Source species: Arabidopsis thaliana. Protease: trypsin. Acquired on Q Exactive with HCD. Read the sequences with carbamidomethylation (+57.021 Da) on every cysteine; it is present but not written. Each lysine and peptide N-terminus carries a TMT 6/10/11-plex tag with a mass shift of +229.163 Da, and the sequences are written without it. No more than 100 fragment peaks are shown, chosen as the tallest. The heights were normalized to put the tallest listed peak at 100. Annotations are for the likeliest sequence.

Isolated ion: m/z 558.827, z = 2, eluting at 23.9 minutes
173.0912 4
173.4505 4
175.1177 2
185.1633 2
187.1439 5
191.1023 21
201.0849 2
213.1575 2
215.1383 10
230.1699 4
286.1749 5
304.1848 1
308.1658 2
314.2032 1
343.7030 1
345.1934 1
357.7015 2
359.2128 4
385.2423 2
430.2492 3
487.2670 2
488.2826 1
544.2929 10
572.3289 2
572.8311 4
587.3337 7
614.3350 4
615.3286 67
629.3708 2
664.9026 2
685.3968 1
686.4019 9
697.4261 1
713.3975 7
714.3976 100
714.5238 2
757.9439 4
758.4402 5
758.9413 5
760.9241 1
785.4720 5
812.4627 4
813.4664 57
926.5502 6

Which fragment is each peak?
191.10 y2 +TA, 304.18 y3 +L, 758.44 y9, 359.21 b1 +E, 430.25 b2 +A, 487.27 b3 +G, 544.29 b4 +G, 615.33 b5 +A, 714.40 b6 +V, 813.47 b7 +V, 926.55 b8 +L, 173.09 y2-H2O, 286.17 y3-H2O, 385.24 y4-H2O, 587.33 a5, 686.40 a6, 785.47 a7, 185.16 int VL-CO, 187.14 int LT-CO, 213.16 int VL, 215.14 int LT, 230.17 intact tag

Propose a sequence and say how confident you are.
EAGGAVVLTA (firm)

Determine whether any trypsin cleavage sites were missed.
The peptide contains none.